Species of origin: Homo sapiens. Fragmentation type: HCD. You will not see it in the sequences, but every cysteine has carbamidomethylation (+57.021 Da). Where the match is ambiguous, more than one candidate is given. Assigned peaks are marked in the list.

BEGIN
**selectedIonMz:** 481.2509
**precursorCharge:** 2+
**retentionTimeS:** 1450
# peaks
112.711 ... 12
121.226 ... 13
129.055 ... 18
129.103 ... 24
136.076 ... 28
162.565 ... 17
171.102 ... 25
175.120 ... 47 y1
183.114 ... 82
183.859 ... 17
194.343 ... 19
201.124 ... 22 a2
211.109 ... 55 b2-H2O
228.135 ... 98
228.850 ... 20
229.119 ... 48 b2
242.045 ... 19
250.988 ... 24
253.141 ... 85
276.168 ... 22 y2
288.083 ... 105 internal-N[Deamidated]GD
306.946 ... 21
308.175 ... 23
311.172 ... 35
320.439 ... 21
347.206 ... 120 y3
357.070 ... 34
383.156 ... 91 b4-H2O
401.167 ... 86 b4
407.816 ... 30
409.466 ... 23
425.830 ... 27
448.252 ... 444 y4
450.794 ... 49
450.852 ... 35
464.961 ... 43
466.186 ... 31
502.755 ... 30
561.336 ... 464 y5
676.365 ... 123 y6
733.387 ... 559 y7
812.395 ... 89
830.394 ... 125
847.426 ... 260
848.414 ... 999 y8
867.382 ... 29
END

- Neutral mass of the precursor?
  960.487 Da, i.e. (m/z − 1.00728) × 2.

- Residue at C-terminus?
  R, that is, arginine.

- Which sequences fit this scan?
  {"LN[Deamidated]GDLTATR": 0.99}